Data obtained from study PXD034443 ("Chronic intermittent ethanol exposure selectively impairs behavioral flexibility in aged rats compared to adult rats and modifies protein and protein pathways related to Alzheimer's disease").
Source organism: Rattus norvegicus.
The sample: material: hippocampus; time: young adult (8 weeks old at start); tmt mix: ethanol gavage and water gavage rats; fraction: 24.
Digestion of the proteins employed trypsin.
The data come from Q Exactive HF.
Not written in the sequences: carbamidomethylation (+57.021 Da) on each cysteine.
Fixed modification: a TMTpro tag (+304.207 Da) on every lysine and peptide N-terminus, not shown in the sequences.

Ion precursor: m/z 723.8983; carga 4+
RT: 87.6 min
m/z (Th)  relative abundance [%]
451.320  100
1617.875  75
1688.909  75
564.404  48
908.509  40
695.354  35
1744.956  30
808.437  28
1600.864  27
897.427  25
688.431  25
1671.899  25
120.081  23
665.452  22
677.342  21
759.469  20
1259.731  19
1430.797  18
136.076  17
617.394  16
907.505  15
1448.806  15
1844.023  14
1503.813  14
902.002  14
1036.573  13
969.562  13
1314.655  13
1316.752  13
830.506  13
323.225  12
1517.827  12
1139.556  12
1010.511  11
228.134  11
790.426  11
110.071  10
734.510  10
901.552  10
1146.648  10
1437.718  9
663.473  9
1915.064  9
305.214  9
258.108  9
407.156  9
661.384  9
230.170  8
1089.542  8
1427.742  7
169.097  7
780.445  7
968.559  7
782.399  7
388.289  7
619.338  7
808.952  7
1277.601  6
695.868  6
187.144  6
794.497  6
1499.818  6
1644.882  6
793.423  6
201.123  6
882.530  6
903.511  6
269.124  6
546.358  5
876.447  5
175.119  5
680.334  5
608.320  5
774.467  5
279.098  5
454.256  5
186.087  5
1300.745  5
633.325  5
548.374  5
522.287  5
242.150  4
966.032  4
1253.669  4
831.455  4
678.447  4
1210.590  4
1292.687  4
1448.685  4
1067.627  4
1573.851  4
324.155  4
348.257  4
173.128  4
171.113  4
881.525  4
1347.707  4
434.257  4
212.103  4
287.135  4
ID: ESSSLVQYDLIGQTVSSETIK (near certain)
Matched intensity: 28%; Bond coverage: 12 of 20
Assignments:
- 451.320: y1
- 564.404: y2
- 695.354: b4
- 808.437: b5
- 665.452: y3
- 677.342: b4-H2O
- 136.076: immonium Y
- 907.505: b6
- 790.426: b5-H2O
- 305.214: cleaved tag
- 407.156: internal QYD
- 780.445: a5
- 968.559: y6
- 794.497: y4
- 269.124: internal GQT-H2O
- 608.320: b3
- 1067.627: y7
- 881.525: y5
- 434.257: b1
- 287.135: internal GQT
Likely co-fragmented peptide: ENAYDLEANLAVLK/3 at m/z 724.41, with b3 619.338, y3 663.473, y4 734.510, b4 782.399, b5 897.427, b6 1010.511, b7 1139.556, b8 1210.590, b10 1437.718